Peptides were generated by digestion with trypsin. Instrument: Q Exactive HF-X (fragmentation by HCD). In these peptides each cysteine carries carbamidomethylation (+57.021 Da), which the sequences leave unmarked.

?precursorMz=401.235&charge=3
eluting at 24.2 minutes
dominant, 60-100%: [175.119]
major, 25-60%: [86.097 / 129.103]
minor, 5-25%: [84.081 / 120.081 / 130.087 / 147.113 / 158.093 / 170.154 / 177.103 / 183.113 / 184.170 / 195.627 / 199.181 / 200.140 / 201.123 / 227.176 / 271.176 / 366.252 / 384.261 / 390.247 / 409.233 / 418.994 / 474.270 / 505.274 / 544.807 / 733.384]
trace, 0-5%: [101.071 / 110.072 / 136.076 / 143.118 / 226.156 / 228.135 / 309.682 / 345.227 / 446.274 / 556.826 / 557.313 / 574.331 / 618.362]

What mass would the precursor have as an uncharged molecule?
1200.683 Da [(m/z − 1.00728) × 3].

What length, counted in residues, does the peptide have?
Its length is 10 residues.

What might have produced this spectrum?
IKNIDLDSKR
Assignment confidence: 99%

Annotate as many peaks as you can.
175.119 y1 +R, 390.247 y3 +SK, 195.627 y3(2+), 505.274 y4 +D, 618.362 y5 +L, 309.682 y5(2+), 733.384 y6 +D, 544.807 y9(2+) +KNI, 158.093 y1-17, 226.156 b4-18(2+), 200.140 internal NI-28, 228.135 internal NI, 84.081 imm K-17, 86.097 imm L/I

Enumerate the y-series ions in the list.
y1, y3, y4, y5, y6 and y9.